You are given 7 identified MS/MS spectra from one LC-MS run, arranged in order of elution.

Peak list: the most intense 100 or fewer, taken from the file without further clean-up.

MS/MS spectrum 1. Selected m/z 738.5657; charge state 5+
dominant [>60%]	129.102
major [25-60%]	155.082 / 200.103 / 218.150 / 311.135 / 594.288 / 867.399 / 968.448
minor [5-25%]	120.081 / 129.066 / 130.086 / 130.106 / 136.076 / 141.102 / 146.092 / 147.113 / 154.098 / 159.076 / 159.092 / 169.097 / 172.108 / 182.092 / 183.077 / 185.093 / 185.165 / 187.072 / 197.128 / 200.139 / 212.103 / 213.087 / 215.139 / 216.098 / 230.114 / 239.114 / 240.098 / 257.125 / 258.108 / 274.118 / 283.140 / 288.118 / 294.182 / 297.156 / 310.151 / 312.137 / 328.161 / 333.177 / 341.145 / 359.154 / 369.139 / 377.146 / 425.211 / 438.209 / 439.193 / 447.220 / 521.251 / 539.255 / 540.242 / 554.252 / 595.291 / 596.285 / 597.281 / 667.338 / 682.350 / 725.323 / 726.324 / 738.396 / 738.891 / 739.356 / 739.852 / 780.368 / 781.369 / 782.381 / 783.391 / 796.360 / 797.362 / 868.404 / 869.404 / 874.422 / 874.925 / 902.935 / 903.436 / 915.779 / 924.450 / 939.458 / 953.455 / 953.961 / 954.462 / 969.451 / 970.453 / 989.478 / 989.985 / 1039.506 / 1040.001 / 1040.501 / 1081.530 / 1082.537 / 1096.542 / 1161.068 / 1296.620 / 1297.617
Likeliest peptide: QAQQTGEAKPAQQELTATGHADKSQLTSWFNDAK picked at isotope +3 (prob. 0.98)
Modified residues: none | Formula: C157H245N47O56 | Neutral mass: 3687.792 Da (M+3 peak)
Fragment assignments:
147.113  y1
218.150  y2
333.177  y3
447.220  y4
594.288  y5
780.368  y6
867.399  y7
968.448  y8
1081.530  y9
1296.620  y11
874.422  y15²⁺
902.935  y16²⁺
953.455  y17²⁺
200.103  b2
328.161  b3
129.102  y1-H2O
130.086  y1-NH3
200.139  y2-H2O
182.092  b2-H2O
183.077  b2-NH3
310.151  b3-H2O
311.135  b3-NH3
438.209  b4-H2O
439.193  b4-NH3
539.255  b5-H2O
540.242  b5-NH3
725.323  b7-H2O
796.360  b8-H2O
924.450  b9-H2O
172.108  a2
141.102  int. PA-CO
159.076  int. TG
169.097  int. PA
187.072  int. GE
197.128  int. LT-H2O
212.103  int. QT-H2O
215.139  int. LT
216.098  int. SQ
230.114  int. QT
240.098  int. QE-H2O
257.125  int. QQ
258.108  int. QE
274.118  int. SW
288.118  int. TGE
297.156  int. PAQ
359.154  int. TGEA
377.146  int. FND
425.211  int. PAQQ
667.338  int. PAQQEL
120.081  Imm-F
159.092  Imm-W
130.106  y1-H2O isotope
312.137  b3-NH3 isotope
595.291  y5 isotope
726.324  b7-H2O isotope
781.369  y6 isotope
797.362  b8-H2O isotope
868.404  y7 isotope
869.404  y7 2nd isotope
874.925  y15²⁺ isotope
903.436  y16²⁺ isotope
953.961  y17²⁺ isotope
954.462  y17²⁺ 2nd isotope
969.451  y8 isotope
970.453  y8 2nd isotope
1082.537  y9 isotope
1297.617  y11 isotope

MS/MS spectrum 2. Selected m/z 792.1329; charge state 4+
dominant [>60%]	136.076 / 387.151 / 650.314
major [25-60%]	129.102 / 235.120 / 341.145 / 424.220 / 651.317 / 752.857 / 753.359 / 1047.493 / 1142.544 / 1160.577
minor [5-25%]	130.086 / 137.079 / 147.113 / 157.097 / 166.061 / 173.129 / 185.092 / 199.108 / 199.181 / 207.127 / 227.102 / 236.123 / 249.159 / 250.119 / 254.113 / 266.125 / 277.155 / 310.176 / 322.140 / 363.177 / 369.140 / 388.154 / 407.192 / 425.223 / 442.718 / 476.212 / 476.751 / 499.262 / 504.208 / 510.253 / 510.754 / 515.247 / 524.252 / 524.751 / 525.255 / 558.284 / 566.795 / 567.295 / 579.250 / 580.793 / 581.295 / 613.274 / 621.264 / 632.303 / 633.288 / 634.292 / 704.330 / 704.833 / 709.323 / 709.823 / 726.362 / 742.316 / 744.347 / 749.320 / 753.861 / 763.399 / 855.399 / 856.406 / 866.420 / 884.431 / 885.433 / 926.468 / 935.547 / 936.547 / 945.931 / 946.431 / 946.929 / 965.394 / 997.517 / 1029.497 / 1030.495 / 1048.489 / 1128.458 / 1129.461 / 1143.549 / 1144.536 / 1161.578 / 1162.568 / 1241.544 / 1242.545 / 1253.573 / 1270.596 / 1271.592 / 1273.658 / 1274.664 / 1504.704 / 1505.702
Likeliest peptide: MKEHSLSAYLIPSSDPHQSEYLPENYK picked at isotope +2 (prob. 0.99)
Modified residues: none | Formula: C141H211N35O46S | Neutral mass: 3164.502 Da (M+2 peak)
Fragment assignments:
147.113  y1
310.176  y2
424.220  y3
650.314  y5
763.399  y6
926.468  y7
1142.544  y9
1270.596  y10
704.330  y11²⁺
1504.704  y12
752.857  y12²⁺
945.931  y16²⁺
613.274  b5
726.362  b6
884.431  b8
442.718  b8²⁺
1047.493  b9
524.252  b9²⁺
1160.577  b10
580.793  b10²⁺
1273.658  b11
129.102  y1-H2O
130.086  y1-NH3
632.303  y5-H2O
633.288  y5-NH3
1253.573  y10-NH3
744.347  y12-NH3²⁺
866.420  b8-H2O
515.247  b9-H2O²⁺
157.097  int. PS-CO
185.092  int. PS
199.108  int. PE-CO
227.102  int. PE
235.120  int. PH
249.159  int. YL-CO
266.125  int. HQ
277.155  int. YL
322.140  int. SAY
341.145  int. PEN
363.177  int. PHQ
387.151  int. PSSD
504.208  int. PENY
579.250  int. PHQSE
621.264  int. PSSDPH
742.316  int. PHQSEY
136.076  Imm-Y
137.079  Imm-Y isotope
236.123  int. PH isotope
388.154  int. PSSD isotope
425.223  y3 isotope
524.751  b9²⁺ isotope
525.255  b9²⁺ 2nd isotope
581.295  b10²⁺ isotope
634.292  y5-NH3 isotope
651.317  y5 isotope
704.833  y11²⁺ isotope
753.359  y12²⁺ isotope
753.861  y12²⁺ 2nd isotope
885.433  b8 isotope
946.431  y16²⁺ isotope
946.929  y16²⁺ 2nd isotope
1048.489  b9 isotope
1143.549  y9 isotope
1161.578  b10 isotope
1271.592  y10 isotope
1274.664  b11 isotope
1505.702  y12 isotope

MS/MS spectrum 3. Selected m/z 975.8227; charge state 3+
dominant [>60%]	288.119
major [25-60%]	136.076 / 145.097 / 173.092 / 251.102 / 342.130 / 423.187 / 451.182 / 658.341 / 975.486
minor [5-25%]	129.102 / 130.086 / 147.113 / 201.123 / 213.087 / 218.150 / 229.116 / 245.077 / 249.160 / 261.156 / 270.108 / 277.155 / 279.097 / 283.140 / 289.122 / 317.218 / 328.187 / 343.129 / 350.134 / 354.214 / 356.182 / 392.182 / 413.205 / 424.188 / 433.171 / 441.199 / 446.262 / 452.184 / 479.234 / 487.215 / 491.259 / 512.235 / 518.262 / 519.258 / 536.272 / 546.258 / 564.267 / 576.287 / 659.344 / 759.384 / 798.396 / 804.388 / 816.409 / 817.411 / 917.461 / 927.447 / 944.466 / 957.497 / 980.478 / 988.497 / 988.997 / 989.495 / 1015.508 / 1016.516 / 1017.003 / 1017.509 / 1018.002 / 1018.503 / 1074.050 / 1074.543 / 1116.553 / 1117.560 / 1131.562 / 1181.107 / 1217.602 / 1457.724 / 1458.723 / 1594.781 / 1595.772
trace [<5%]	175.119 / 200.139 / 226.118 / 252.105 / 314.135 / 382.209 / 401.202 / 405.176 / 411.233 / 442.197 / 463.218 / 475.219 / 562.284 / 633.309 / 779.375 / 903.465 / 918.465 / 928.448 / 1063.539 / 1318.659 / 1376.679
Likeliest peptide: TADYIVDLGPGAGVHGGNITAQGTPDEVAK picked at isotope +2 (prob. 0.99)
Modified residues: none | Formula: C126H199N35O45 | Neutral mass: 2924.446 Da (M+2 peak)
Fragment assignments:
147.113  y1
218.150  y2
317.218  y3
446.262  y4
658.341  y6
759.384  y7
816.409  y8
944.466  y9
1015.508  y10
1116.553  y11
1457.724  y15
1594.781  y16
988.497  y21²⁺
1017.003  y22²⁺
1318.659  y27²⁺
173.092  b2
288.119  b3
451.182  b4
564.267  b5
129.102  y1-H2O
130.086  y1-NH3
200.139  y2-H2O
201.123  y2-NH3
798.396  y8-H2O
927.447  y9-NH3
270.108  b3-H2O
433.171  b4-H2O
546.258  b5-H2O
145.097  a2
423.187  a4
536.272  a5
213.087  int. PD
226.118  int. PGA
245.077  int. DE
249.160  int. YI-CO
251.102  int. DY-CO
277.155  int. YI
279.097  int. DY
283.140  int. GPGA
314.135  int. TPD
328.187  int. IVD
342.130  int. PDE
350.134  int. ADY
382.209  int. PGAGV
392.182  int. DYI
441.199  int. PDEV
463.218  int. ADYI
512.235  int. PDEVA
136.076  Imm-Y
252.105  int. DY-CO isotope
289.122  b3 isotope
424.188  a4 isotope
452.184  b4 isotope
659.344  y6 isotope
817.411  y8 isotope
928.448  y9-NH3 isotope
988.997  y21²⁺ isotope
989.495  y21²⁺ 2nd isotope
1016.516  y10 isotope
1017.509  y22²⁺ isotope
1018.002  y22²⁺ 2nd isotope
1018.503  y22²⁺ 3rd isotope
1117.560  y11 isotope
1458.723  y15 isotope
1595.772  y16 isotope

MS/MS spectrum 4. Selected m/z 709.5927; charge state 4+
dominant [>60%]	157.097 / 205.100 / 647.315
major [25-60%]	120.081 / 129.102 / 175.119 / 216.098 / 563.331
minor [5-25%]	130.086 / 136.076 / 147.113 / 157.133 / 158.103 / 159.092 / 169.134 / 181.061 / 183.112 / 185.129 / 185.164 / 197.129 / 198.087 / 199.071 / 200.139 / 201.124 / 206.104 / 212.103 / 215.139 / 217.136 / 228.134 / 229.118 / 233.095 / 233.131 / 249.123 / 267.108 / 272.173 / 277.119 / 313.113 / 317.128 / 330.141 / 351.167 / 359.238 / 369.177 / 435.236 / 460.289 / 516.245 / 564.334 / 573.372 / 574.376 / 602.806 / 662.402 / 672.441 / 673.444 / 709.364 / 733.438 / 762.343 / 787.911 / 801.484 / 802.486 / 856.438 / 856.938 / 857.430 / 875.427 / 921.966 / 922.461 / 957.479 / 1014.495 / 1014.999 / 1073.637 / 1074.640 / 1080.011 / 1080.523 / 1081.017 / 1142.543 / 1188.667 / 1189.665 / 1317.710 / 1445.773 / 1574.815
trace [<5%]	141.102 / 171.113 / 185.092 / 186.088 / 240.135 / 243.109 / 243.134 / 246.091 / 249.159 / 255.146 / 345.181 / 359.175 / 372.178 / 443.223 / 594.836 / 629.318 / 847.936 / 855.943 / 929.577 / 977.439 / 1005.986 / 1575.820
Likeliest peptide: TMSQNLMNAMHEQEN(+0.98)GSKEVLTAIR picked at isotope +2 (prob. 0.90)
Modified residues: deamidation on N15 | Formula: C115H193N35O42S3 | Neutral mass: 2834.342 Da (M+2 peak)
Fragment assignments:
175.119  y1
359.238  y3
460.289  y4
573.372  y5
672.441  y6
801.484  y7
929.577  y8
1073.637  y10
1188.667  y11
594.836  y11²⁺
1317.710  y12
1445.773  y13
1574.815  y14
787.911  y14²⁺
856.438  y15²⁺
921.966  y16²⁺
957.479  y17²⁺
1014.495  y18²⁺
1080.011  y19²⁺
233.095  b2
1005.986  y18-NH3²⁺
205.100  a2
317.128  int. MNA
330.141  int. SQN
359.175  int. NLM
443.223  int. SQNL
206.104  a2 isotope
574.376  y5 isotope
673.444  y6 isotope
802.486  y7 isotope
856.938  y15²⁺ isotope
922.461  y16²⁺ isotope
1014.999  y18²⁺ isotope
1074.640  y10 isotope
1189.665  y11 isotope
1575.820  y14 isotope

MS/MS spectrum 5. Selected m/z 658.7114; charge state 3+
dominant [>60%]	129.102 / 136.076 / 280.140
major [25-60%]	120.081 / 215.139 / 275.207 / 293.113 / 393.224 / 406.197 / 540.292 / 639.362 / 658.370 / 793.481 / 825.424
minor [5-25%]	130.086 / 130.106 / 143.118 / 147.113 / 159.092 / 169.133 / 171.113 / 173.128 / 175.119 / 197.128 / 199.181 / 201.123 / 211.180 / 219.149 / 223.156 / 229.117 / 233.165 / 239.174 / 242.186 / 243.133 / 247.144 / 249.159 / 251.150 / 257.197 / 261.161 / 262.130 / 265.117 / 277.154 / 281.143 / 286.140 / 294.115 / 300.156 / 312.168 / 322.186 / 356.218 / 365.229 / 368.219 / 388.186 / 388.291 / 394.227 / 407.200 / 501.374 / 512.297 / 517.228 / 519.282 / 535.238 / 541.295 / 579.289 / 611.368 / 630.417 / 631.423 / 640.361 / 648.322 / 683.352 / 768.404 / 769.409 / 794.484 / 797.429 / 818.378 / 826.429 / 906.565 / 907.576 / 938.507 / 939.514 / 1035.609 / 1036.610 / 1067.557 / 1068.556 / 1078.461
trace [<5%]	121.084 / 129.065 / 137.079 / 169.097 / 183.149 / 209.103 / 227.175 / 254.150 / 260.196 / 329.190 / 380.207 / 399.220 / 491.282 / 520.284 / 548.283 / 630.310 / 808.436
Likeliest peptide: AAHIFVEGIEIYELLKK picked at isotope +1 (prob. 0.99)
Modified residues: none | Formula: C94H149N21O25 | Neutral mass: 1973.112 Da (M+1 peak)
Fragment assignments:
147.113  y1
275.207  y2
388.291  y3
501.374  y4
630.417  y5
793.481  y6
906.565  y7
1035.609  y8
280.140  b3
393.224  b4
540.292  b5
639.362  b6
768.404  b7
825.424  b8
938.507  b9
1067.557  b10
129.102  y1-H2O
130.086  y1-NH3
257.197  y2-H2O
262.130  b3-H2O
365.229  a4
512.297  a5
611.368  a6
797.429  a8
658.370  prec³⁺
143.118  int. GI-CO
171.113  int. GI
199.181  int. LL-CO
201.123  int. VE-CO
209.103  int. AH
215.139  int. IE-CO
219.149  int. FV-CO
223.156  int. HI-CO
227.175  int. LL
229.117  int. VE
233.165  int. IF-CO
242.186  int. LK
243.133  int. IE
247.144  int. FV
249.159  int. IY-CO
251.150  int. HI
261.161  int. IF
265.117  int. YE-CO
277.154  int. IY
286.140  int. VEG
293.113  int. YE
300.156  int. EGI
322.186  int. AHI
356.218  int. IEI
388.186  int. EIY-H2O
399.220  int. VEGI
406.197  int. EIY
519.282  int. IEIY
535.238  int. EIYE
120.081  Imm-F
136.076  Imm-Y
121.084  Imm-F isotope
130.106  y1-H2O isotope
137.079  Imm-Y isotope
281.143  b3 isotope
294.115  int. YE isotope
394.227  b4 isotope
407.200  int. EIY isotope
520.284  int. IEIY isotope
541.295  b5 isotope
631.423  y5 isotope
640.361  b6 isotope
769.409  b7 isotope
794.484  y6 isotope
826.429  b8 isotope
907.576  y7 isotope
939.514  b9 isotope
1036.610  y8 isotope
1068.556  b10 isotope

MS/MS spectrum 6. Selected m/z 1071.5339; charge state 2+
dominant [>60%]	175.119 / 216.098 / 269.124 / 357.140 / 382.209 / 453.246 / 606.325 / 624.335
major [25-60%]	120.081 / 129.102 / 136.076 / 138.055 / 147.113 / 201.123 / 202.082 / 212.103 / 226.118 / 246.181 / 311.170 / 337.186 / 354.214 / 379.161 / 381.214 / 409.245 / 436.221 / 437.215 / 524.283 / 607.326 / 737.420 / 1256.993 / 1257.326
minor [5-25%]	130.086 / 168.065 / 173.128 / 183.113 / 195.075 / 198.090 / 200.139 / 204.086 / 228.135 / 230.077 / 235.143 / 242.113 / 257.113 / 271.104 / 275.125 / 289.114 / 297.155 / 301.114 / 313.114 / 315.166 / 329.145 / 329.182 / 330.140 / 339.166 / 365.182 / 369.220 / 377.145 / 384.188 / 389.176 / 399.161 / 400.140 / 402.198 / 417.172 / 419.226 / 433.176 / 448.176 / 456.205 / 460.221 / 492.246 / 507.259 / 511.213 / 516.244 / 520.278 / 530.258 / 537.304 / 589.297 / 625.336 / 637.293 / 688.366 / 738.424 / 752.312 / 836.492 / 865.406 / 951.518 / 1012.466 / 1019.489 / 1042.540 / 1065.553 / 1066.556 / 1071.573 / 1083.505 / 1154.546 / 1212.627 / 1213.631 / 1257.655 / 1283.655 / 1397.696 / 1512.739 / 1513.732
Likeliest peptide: ISNSQVDNAFNDVLSQYVK picked at isotope +1 (prob. 0.99)
Modified residues: none | Formula: C93H145N25O33 | Neutral mass: 2141.053 Da (M+1 peak)
Fragment assignments:
147.113  y1
246.181  y2
409.245  y3
537.304  y4
624.335  y5
737.420  y6
836.492  y7
951.518  y8
1065.553  y9
1212.627  y10
1283.655  y11
1397.696  y12
1512.739  y13
201.123  b2
315.166  b3
402.198  b4
530.258  b5
129.102  y1-H2O
130.086  y1-NH3
520.278  y4-NH3
606.325  y5-H2O
524.283  y9-H2O²⁺
183.113  b2-H2O
297.155  b3-H2O
384.188  b4-H2O
173.128  a2
271.104  int. SNS-H2O
289.114  int. SNS
301.114  int. DNA
311.170  int. LSQ-H2O
329.145  int. VDN
329.182  int. LSQ
330.140  int. NSQ
377.145  int. FND
379.161  int. SQY
417.172  int. SNSQ
492.246  int. LSQY
120.081  Imm-F
136.076  Imm-Y
607.326  y5-H2O isotope
625.336  y5 isotope
738.424  y6 isotope
1066.556  y9 isotope
1213.631  y10 isotope
1513.732  y13 isotope

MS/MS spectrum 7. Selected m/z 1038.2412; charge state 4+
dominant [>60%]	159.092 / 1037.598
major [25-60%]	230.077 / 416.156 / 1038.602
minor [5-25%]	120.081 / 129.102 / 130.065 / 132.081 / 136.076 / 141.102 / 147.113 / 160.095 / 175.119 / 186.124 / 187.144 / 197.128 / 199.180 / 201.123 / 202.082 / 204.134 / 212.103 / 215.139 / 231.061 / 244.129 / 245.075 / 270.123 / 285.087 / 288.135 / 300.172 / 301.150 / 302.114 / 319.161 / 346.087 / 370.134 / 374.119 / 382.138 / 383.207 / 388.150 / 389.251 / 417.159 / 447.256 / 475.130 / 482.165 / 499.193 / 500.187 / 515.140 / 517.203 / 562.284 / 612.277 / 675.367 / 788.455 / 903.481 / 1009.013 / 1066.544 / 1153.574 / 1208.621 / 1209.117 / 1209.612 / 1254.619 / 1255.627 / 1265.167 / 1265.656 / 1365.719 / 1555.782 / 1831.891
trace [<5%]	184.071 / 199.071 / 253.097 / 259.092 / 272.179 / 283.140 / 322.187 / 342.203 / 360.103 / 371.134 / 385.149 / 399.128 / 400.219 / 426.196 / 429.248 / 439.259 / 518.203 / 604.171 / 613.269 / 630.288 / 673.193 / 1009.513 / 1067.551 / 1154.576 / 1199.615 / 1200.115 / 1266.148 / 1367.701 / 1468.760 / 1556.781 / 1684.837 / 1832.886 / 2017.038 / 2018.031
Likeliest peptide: NDWTLWDDDEESLIGTAAVGKFESTLTSYDILDKDGK picked at isotope +2 (prob. 0.99)
Modified residues: none | Formula: C183H275N43O67 | Neutral mass: 4148.936 Da (M+2 peak)
Fragment assignments:
147.113  y1
204.134  y2
319.161  y3
447.256  y4
562.284  y5
675.367  y6
788.455  y7
903.481  y8
1066.544  y9
1153.574  y10
1254.619  y11
1367.701  y12
1468.760  y13
1555.782  y14
1684.837  y15
1831.891  y16
1009.013  y18²⁺
1208.621  y23²⁺
1265.167  y24²⁺
230.077  b2
416.156  b3
517.203  b4
630.288  b5
129.102  y1-H2O
186.124  y2-H2O
301.150  y3-H2O
429.248  y4-H2O
1199.615  y23-H2O²⁺
399.128  b3-NH3
499.193  b4-H2O
612.277  b5-H2O
613.269  b5-NH3
202.082  a2
187.144  int. TL-CO
197.128  int. TL-H2O
201.123  int. SL
215.139  int. TL
231.061  int. DD
244.129  int. DK
245.075  int. DE
259.092  int. EE
270.123  int. WT-H2O
288.135  int. WT
300.172  int. LW
302.114  int. DW
342.203  int. DIL
346.087  int. DDD
360.103  int. DDE
374.119  int. DEE
475.130  int. DDDE
120.081  Imm-F
136.076  Imm-Y
159.092  Imm-W
160.095  Imm-W isotope
417.159  b3 isotope
518.203  b4 isotope
1009.513  y18²⁺ isotope
1067.551  y9 isotope
1154.576  y10 isotope
1200.115  y23-H2O²⁺ isotope
1209.117  y23²⁺ isotope
1209.612  y23²⁺ 2nd isotope
1255.627  y11 isotope
1556.781  y14 isotope
1832.886  y16 isotope

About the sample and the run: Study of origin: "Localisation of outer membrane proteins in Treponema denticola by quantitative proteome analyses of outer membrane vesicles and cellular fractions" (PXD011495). Biological source: Treponema denticola ATCC 35405. Conditions of this sample: strain: ATCC 35405. Proteins were proteolysed with trypsin. The experiment used Q Exactive as its mass spectrometer.